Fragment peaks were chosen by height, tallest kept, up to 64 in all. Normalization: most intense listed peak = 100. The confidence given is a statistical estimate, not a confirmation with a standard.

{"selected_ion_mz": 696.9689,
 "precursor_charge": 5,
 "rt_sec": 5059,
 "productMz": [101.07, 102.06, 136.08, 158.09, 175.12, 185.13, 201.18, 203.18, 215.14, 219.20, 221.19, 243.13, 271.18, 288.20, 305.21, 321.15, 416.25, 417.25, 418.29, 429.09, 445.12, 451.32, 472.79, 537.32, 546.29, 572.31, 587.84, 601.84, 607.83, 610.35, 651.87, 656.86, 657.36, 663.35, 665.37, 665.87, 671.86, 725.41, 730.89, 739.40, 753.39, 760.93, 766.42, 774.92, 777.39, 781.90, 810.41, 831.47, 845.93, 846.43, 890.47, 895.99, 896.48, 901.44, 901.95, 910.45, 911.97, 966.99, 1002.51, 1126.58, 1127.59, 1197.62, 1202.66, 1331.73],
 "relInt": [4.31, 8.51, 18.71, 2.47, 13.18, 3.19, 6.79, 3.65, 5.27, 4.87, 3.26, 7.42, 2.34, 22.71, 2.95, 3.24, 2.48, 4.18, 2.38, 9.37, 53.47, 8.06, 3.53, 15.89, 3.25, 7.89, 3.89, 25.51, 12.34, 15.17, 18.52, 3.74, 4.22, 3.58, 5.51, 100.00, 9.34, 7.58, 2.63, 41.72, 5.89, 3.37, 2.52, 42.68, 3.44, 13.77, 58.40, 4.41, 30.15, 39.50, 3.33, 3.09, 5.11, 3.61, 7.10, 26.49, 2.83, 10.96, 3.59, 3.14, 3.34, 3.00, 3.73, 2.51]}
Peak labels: {"175.12": "y1", "288.20": "y2", "417.25": "y3", "546.29": "y4", "572.31": "y10++", "607.83": "y11++", "671.86": "y12++", "753.39": "y13++", "781.90": "y14++", "810.41": "y15++", "845.93": "y16++", "910.45": "y17++", "966.99": "y18++", "1002.51": "y19++", "416.25": "b4++", "472.79": "b5++", "537.32": "b6++", "1202.66": "b7", "601.84": "b7++", "665.87": "b8++", "739.40": "b9++", "774.92": "b10++", "895.99": "b12++", "158.09": "y1-NH3", "271.18": "y2-NH3", "1126.58": "y10-NH3", "1197.62": "y11-NH3", "663.35": "y12-NH3++", "901.44": "y17-H2O++", "656.86": "b8-H2O++", "730.89": "b9-NH3++", "185.13": "AL internal", "215.14": "EL-CO internal", "243.13": "EL internal", "101.07": "immonium Q", "102.06": "immonium E", "136.08": "immonium Y", "305.21": "whole tag", "657.36": "b8-H2O++ iso1", "846.43": "y16++ iso1", "896.48": "b12++ iso1", "901.95": "y17-H2O++ iso1", "1127.59": "y10-NH3 iso1"}
Ranked matches:
#1 [iTRAQ8plex]-QLRELEEQFALEAGGYQAGAARLEEELR (90%)
Modified residues: an iTRAQ 8-plex tag on the N-terminus
Elemental formula: C144[13C]7H242N43[15N]O50
Theoretical neutral mass: 3479.7952 Da
Precursor mass error: +3.7 ppm
Intensity explained: 78%
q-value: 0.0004
Order taken from the database: Q1-E4, G19-E24

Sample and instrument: Taxonomy: Rattus rattus. Experimental condition: material: INS-1E insulinoma cells; strain: INS-1E. Proteins were proteolysed with trypsin. Data were collected with HCD fragmentation on LTQ Orbitrap Velos.